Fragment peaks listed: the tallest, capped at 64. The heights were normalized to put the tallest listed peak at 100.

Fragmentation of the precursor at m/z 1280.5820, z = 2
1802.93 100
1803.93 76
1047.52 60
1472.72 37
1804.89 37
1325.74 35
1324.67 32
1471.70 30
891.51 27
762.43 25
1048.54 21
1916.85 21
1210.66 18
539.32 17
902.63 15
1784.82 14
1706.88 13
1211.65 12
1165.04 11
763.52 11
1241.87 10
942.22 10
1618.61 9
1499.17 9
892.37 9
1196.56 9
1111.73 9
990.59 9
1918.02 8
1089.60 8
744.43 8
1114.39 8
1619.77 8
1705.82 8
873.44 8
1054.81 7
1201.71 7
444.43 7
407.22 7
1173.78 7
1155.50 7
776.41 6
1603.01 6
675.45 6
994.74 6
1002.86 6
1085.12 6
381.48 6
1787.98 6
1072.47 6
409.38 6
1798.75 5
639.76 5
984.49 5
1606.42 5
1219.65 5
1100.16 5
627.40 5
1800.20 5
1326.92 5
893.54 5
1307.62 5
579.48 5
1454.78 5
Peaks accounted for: y3 +AYR = 409.38, y5 +HE = 675.45, y6 +S = 762.43, y7 +E = 891.51, y8 +V = 990.59, y9 +G = 1047.52, y10 +Y = 1210.66, y11 +N = 1324.67, y12 +F = 1471.70, y13 +F = 1618.61, y14 +S = 1705.82, y15 +P = 1802.93, y16 +N = 1916.85, y21 2+ = 1173.78, b5 = 444.43, b10 = 942.22, b11 +F = 1089.60, b17 = 1798.75, y6-H2O = 744.43, y7-H2O = 873.44, y11-NH3 = 1307.62, y12-NH3 = 1454.78, y15-H2O = 1784.82, b6-H2O = 539.32, b7-NH3 = 627.40, b11-NH3 = 1072.47, b12-NH3 = 1219.65, y6 M+1 = 763.52, y7 M+1 = 892.37, y9 M+1 = 1048.54, y10 M+1 = 1211.65, y13 M+1 = 1619.77, y15 M+1 = 1803.93, y16 M+1 = 1918.02
Top hit: DVTGALSNPSFFNYGVESHEAYR
Assignment confidence: fairly confident
Alternatives: nothing close
Formula: C114H162N30O38
Calculated monoisotopic mass: 2559.1666 Da

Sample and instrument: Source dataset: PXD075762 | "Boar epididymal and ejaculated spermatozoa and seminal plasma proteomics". The sample was prepared from Sus scrofa domesticus. Recorded for this sample: strain: Pietrain; material: epididymal spermatozoa; health: mature fertile; fraction: gel band 14; extract: SDS extraction, SDS-PAGE in-gel tryptic digest. Proteins were subjected to digestion with trypsin. MS/MS on LTQ Orbitrap Velos, fragmentation by CID. Expect fragment mass errors of up to 0.5 m/z.